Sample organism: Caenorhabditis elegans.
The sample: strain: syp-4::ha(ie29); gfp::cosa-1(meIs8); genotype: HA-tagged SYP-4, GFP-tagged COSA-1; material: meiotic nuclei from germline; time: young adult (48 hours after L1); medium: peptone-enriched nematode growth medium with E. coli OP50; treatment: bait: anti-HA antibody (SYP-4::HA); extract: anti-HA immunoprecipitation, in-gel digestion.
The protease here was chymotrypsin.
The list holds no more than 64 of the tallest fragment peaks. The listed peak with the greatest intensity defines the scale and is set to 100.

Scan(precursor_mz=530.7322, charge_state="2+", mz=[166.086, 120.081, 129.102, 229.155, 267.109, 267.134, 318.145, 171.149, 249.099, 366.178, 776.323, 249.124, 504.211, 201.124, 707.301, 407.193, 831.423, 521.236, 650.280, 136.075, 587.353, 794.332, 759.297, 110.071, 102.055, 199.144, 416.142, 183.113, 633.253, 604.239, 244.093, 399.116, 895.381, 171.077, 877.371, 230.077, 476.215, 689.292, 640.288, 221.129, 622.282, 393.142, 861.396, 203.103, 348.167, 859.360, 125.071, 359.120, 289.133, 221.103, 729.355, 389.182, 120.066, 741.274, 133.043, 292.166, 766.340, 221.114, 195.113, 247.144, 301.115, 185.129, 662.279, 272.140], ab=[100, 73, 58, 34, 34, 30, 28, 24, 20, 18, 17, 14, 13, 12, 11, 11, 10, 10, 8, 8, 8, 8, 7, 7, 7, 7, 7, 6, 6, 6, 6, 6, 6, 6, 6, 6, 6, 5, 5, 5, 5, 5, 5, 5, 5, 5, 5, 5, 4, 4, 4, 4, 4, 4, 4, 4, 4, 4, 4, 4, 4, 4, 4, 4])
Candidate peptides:
1. KYDNEGSTF (confident, 99%)
PTMs: none; Formula: C46H65N11O18; Calculated monoisotopic mass: 1059.4509 Da; Source protein: Replication protein A C-terminal domain-containing protein (rpa-2, Q95Y97); Position in protein: 103-111; Precursor neutral mass: 1059.450 Da
Fragment assignments: 166.086: y1; 120.081: Imm-F; 267.134: y2; 776.323: b7-H2O; 249.124: y2-H2O; 504.211: b4-NH3; 707.301: b6; 407.193: b3; 521.236: b4; 650.280: b5; 136.075: Imm-Y; 794.332: b7; 102.055: Imm-E; 416.142: int(DNEG); 633.253: b5-NH3; 244.093: int(NE); 895.381: b8; 877.371: b8-H2O; 230.077: int(DN); 689.292: b6-H2O; 622.282: a5; 393.142: int(YDN); 359.120: int(DNE); 389.182: b3-H2O; 292.166: b2; 766.340: a7; 301.115: int(NEG)